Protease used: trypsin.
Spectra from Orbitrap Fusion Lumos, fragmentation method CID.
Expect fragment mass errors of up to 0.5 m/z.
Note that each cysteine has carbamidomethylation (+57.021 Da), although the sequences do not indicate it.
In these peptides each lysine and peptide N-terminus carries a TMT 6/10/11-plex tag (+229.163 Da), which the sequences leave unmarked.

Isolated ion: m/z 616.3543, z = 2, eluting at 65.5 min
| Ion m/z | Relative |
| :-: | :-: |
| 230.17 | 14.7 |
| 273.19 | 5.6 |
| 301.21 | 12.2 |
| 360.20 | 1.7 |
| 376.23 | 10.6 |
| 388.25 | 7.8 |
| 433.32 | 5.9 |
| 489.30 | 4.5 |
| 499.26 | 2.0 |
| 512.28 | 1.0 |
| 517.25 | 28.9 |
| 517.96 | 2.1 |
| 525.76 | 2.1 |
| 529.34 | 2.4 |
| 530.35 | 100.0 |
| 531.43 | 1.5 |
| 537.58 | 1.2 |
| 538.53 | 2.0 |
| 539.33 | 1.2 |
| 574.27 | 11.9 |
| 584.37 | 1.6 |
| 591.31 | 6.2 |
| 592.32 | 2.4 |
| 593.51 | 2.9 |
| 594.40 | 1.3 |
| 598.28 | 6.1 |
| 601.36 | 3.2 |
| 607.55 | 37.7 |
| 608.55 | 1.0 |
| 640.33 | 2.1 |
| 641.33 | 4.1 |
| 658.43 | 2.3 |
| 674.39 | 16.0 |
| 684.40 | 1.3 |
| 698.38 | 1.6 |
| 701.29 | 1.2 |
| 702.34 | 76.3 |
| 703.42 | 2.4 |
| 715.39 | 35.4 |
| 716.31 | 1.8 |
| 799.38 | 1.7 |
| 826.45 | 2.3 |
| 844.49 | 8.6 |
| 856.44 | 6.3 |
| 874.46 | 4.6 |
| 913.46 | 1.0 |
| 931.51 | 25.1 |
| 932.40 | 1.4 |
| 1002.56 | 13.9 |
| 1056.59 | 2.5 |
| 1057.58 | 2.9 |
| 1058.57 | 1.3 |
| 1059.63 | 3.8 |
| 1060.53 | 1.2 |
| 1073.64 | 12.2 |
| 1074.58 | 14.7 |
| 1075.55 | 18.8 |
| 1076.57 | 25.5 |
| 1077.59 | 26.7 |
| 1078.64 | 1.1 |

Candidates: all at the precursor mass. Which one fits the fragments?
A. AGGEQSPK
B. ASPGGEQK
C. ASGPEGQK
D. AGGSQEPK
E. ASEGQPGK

E: ASEGQPGK.

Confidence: 0.99
Assigned peaks: y1 376.23 | y2 433.32 | y3 530.35 | y4 658.43 | y5 715.39 | y6 844.49 | y7 931.51 | b1 301.21 | b2 388.25 | b3 517.25 | b4 574.27 | b5 702.34 | b6 799.38 | b7 856.44 | y4-H2O 640.33 | y4-NH3 641.33 | y6-H2O 826.45 | b3-H2O 499.26 | b5-H2O 684.40 | a1 273.19 | a3 489.30 | a5 674.39 | parent-H2O^2 607.55 | y3 M+1 531.43 | b5 M+1 703.42 | y5 M+1 716.31 | y7 M+1 932.40